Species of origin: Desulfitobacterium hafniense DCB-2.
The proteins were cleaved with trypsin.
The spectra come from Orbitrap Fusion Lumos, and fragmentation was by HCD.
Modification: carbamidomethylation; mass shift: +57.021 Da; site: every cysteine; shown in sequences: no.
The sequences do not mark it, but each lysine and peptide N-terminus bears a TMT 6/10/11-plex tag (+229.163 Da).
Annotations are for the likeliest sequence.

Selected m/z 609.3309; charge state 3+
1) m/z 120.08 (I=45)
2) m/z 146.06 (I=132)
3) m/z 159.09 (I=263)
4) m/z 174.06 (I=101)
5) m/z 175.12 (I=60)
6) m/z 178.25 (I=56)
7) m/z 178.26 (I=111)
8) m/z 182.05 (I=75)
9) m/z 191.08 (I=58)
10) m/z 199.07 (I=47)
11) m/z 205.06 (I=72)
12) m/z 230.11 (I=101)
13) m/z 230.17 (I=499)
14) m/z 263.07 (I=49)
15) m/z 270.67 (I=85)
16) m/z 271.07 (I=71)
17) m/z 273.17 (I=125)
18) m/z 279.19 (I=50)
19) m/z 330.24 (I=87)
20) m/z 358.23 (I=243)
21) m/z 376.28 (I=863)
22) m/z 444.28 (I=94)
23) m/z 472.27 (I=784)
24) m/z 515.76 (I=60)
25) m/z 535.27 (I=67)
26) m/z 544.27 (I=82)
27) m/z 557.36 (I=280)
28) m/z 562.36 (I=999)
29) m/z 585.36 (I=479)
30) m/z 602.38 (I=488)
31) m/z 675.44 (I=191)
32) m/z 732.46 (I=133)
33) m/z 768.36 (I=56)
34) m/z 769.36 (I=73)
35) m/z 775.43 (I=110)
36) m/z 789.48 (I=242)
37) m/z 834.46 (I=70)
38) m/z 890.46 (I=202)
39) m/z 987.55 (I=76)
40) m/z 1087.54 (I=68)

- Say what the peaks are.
  376.28 y1; 562.36 y2; 675.44 y3; 732.46 y4; 789.48 y5; 358.23 b1; 472.27 b2; 585.36 b3; 775.43 b4; 890.46 b5; 273.17 y2-NH3²⁺; 987.55 y7-CH4SO; 1087.54 b8-CH4SO; 330.24 a1; 444.28 a2; 557.36 a3; 205.06 internal M(ox)G; 263.07 internal DM(ox); 159.09 imm W; 230.17 whole tag

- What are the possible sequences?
  QNIW(kyn)DM(ox)GGLWK
Confidence: 90%

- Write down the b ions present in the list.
  b1, b2, b3, b4 and b5.

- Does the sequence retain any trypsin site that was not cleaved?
  No site was missed.

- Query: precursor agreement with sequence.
  The computed m/z is 609.3272; the error is therefore +6.0 ppm.

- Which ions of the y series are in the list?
  y1, y2, y3, y4 and y5.